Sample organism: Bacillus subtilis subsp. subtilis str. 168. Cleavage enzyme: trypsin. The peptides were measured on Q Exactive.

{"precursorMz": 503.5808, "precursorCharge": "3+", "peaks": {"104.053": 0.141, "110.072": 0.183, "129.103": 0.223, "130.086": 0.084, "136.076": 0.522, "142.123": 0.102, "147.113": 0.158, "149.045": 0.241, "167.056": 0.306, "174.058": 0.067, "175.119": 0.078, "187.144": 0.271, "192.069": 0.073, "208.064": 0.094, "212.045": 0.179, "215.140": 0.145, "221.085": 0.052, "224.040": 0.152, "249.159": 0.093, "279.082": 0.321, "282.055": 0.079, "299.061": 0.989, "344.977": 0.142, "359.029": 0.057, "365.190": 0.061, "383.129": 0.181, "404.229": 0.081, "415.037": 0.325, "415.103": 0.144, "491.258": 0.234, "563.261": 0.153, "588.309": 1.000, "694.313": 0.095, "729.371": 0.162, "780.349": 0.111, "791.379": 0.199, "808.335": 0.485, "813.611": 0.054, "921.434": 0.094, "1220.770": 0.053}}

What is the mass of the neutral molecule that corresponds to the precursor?
Take the m/z, subtract 1.00728, multiply what remains by 3, and you get 1507.721 Da.

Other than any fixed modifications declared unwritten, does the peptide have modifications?
No modification to report.

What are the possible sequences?
YRDQMNIPSSAAR
P(correct): 0.99

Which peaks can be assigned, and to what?
M immonium (104.053), Y immonium (136.076), y1 (175.119), y4 (404.229), y5 (491.258), b4 (563.261), y6 (588.309), a6 (780.349), b6 (808.335), b7 (921.434)

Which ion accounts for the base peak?
The peak at m/z 588.309 is the ion y6, which here means the last 6 residues (PSSAAR), charge 1+.

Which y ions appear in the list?
y1, y4, y5 and y6.

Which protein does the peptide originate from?
RNA polymerase sigma-54 factor (sigL, P24219), residues 420 to 432.